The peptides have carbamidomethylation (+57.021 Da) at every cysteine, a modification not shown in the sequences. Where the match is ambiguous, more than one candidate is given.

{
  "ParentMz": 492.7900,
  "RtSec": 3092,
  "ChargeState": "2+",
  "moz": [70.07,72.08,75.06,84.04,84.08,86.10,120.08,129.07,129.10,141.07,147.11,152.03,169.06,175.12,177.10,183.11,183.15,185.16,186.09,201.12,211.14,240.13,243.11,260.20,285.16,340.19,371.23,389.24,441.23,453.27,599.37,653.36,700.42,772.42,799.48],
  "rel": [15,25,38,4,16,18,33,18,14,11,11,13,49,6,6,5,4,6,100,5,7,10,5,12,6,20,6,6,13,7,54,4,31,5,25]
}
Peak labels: 147.11 -> y1+ +K, 260.20 -> y2+ +L, 389.24 -> y3+ +E, 599.37 -> y5+ +PL, 700.42 -> y6+ +T, 186.09 -> b2+ +GQ, 285.16 -> b3+ +V, 129.10 -> y1-H2O+, 371.23 -> y3-H2O+, 169.06 -> b2-NH3+, 183.11 -> int VT-H2O, 183.15 -> int PL-CO, 201.12 -> int VT, 211.14 -> int PL, 340.19 -> int PLE, 441.23 -> int TPLE, 453.27 -> int PLEL, 70.07 -> imm P, 72.08 -> imm V, 84.04 -> imm E-H2O, 84.08 -> imm K-NH3, 86.10 -> imm L/I
Proposed sequence: GQVTPLELK (99%)
PTMs: none | Monoisotopic mass: 983.5651 Da | Precursor mass error: +0.3 ppm | Explained intensity: 70% | Residues whose order the peaks leave open: G1-Q2, P5-L6

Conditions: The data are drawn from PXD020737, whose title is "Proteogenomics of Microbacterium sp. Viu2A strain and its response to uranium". The biological source of the sample is Microbacterium sp. Proteins were cut into peptides with trypsin. Measurements were performed with Q Exactive HF as the instrument.